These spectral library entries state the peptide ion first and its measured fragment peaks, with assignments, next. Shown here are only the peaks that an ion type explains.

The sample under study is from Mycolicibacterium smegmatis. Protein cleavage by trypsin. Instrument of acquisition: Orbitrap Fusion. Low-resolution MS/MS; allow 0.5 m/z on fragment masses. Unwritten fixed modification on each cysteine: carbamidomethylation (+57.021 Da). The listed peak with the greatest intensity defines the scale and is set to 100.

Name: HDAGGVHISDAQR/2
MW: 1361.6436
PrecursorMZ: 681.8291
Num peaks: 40
175.10 27 y1
225.12 46 a2
235.07 10 b2-18
253.11 100 b2
306.14 25 b3-18
324.10 18 b3
374.21 72 y3
375.12 5 y3 13C
381.16 7 b4
394.27 5 b8^2+
413.75 21 y7^2+
438.17 12 b5
509.24 17 a6
520.47 8 y10^2+
537.23 29 b6
538.23 8 b6 13C
555.89 33 y11^2+
576.29 40 y5
577.19 7 y5 13C
613.25 23 y12^2+
672.67 9 p-18^2+
674.30 19 b7
689.37 34 y6
759.40 5 a8
787.42 9 b8
808.42 6 y7-18
809.36 7 y7-17
826.45 61 y7
827.45 15 y7 13C
925.58 11 y8
926.57 5 y8 13C
982.55 16 y9
989.54 18 b10
1039.58 39 y10
1040.59 11 y10 13C
1110.57 76 y11
1111.51 26 y11 13C
1188.61 6 b12
1225.66 38 y12
1226.65 14 y12 13C
Posterior probability: 99%

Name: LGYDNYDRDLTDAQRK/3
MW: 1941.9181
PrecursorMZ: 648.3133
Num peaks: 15
129.15 29 y1-18
136.09 57 immonium Y
147.11 13 y1
171.18 8 b2
303.24 6 y2
502.40 27 y4
503.40 8 y4 13C
551.98 18 y9^2+
617.35 10 y5
691.18 12 y11^2+
718.41 11 y6
748.25 41 y12^2+
805.75 54 y13^2+
887.15 28 y14^2+
915.67 100 y15^2+
Posterior probability: 99%

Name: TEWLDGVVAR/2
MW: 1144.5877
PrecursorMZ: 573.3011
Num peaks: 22
158.14 8 y1-17
159.08 100 immonium W
175.16 26 y1
203.05 65 a2
213.09 7 b2-18
229.12 11 y2-17
231.09 43 b2
246.22 10 y2
345.23 12 y3
417.20 11 b3
444.38 5 y4
501.34 82 y5
502.49 14 y5 13C
530.22 6 b4
564.30 5 p-18^2+
599.32 6 y6-17
616.38 78 y6
617.33 18 y6 13C
729.47 64 y7
730.48 12 y7 13C
915.58 73 y8
916.49 18 y8 13C
Posterior probability: 99%